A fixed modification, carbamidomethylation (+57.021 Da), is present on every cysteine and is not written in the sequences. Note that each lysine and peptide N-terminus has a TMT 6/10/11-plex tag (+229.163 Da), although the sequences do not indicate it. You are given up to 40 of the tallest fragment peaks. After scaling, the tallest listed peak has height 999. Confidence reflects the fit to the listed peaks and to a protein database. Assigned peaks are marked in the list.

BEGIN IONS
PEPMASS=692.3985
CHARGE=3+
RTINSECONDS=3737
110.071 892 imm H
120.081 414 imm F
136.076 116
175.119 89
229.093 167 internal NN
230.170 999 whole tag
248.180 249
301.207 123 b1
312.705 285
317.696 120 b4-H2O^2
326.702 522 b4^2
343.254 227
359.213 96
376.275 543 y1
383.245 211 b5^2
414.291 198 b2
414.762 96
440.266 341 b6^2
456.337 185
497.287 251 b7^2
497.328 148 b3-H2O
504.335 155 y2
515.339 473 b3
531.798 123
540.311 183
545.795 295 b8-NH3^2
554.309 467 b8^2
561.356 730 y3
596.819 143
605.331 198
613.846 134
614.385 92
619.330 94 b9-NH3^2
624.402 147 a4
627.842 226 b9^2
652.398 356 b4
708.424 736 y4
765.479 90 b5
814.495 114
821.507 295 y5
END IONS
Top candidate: AITHLNNNFLFGQK, probability 99%
Modified residues: only the fixed ones; Formula: C90[13C]8H153N23[15N]2O24; Precursor mass error: +0.4 ppm; Matched intensity: 79%; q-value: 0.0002; From protein: Heterogeneous nuclear ribonucleoprotein L (HNRNPL, A0A669BZE7); Protein positions: 388-401; Protein's organism: Oreochromis niloticus

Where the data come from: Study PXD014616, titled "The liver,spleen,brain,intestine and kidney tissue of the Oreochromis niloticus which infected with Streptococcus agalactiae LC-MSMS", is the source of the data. Sample from Oreochromis niloticus niloticus. Sample conditions: fraction: 10. Proteins were digested with trypsin. Measured on Q Exactive (HCD).